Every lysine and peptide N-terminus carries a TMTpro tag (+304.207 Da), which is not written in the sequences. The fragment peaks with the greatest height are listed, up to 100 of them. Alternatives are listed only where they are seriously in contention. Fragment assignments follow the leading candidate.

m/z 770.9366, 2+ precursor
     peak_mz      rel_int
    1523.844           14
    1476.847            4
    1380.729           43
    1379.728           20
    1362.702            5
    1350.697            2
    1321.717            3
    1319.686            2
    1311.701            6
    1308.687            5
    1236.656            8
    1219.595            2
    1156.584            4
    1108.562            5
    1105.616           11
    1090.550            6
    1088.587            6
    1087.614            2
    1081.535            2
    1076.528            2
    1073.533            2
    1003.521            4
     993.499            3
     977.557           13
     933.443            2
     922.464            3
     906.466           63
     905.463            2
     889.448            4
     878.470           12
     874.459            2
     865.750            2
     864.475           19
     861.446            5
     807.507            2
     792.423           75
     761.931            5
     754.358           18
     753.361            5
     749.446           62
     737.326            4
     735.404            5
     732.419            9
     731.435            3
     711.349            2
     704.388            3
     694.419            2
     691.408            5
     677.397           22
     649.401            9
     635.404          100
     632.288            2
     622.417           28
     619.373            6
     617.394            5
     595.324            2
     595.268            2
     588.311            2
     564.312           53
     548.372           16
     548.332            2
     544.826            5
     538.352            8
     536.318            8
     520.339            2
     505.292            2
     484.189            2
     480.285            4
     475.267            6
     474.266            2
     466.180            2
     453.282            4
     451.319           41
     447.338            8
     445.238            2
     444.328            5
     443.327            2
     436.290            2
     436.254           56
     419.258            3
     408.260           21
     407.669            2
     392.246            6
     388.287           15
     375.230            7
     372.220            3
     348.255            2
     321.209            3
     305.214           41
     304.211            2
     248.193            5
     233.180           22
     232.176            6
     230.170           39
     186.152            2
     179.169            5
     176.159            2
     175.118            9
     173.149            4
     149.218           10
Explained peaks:
- tag ion, 305.214
- y4^2+, 375.230
- a1, 408.260
- b1, 436.254
- y1, 451.319
- y2-18, 520.339
- a2, 536.318
- y2, 538.352
- b2, 564.312
- y3-18, 617.394
- y3, 635.404
- a3, 649.401
- b3, 677.397
- y4-18, 731.435
- y4-17, 732.419
- y4, 749.446
- precursor-18^2+, 761.931
- b4, 792.423
- y5, 864.475
- a5, 878.470
- b5-17, 889.448
- b5, 906.466
- y6, 977.557
- b6, 1003.521
- b7-17, 1073.533
- y7-18, 1087.614
- y7-17, 1088.587
- b7, 1090.550
- y7, 1105.616
Likeliest peptide: MQLDNPSK (confidence 99%)
Mods: only the fixed ones
Molecular formula: C54[13C]14H115N13[15N]4O20S
Monoisotopic mass: 1539.8576 Da
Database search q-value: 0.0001
From protein: Acetyl-CoA carboxylase 1 (Acaca, Q5SWU9)
Neutral mass: 1539.859 Da
Order not fixed by the main ion series: none

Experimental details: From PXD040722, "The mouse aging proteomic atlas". Material from Mus musculus was analysed. Recorded for this sample: strain: C57BL/6J; genotype: wild type; mixed in run: ages 6, 15, 24 and 30 months. Digest: trypsin. Spectra from Orbitrap Fusion Lumos.